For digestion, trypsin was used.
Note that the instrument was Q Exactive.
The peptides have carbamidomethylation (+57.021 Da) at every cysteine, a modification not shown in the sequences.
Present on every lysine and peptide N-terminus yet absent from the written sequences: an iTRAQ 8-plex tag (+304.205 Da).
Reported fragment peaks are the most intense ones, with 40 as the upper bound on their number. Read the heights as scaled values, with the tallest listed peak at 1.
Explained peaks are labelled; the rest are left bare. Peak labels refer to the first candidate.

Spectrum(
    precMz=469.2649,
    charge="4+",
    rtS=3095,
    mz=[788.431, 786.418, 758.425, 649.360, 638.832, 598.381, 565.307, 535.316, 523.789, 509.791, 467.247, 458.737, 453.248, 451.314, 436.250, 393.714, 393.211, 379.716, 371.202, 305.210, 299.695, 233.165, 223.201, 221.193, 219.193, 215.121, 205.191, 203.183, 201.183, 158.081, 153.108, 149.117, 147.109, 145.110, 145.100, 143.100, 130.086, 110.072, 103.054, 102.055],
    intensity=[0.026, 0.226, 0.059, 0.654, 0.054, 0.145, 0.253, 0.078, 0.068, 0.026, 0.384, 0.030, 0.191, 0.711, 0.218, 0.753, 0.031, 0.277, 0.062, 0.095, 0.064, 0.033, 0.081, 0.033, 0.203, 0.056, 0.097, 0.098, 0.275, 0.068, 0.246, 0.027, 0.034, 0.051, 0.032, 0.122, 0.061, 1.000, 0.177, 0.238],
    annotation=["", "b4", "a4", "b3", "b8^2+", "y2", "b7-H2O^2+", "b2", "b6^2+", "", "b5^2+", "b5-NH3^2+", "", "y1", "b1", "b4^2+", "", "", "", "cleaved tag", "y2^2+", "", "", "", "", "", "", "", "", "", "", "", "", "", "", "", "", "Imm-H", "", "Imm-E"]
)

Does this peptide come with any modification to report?
Negative.

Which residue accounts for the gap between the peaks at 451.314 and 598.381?
The gap is 147.067, which matches phenylalanine (F), residue mass 147.068.

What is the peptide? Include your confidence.
1) MVNHFITEFK 99%

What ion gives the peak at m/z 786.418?
Assignment for m/z 786.418: b4, i.e. the first 4 residues (MVNH), charge 1+.

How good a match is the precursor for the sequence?
Error in ppm: -4.1 (calculated m/z 469.2668).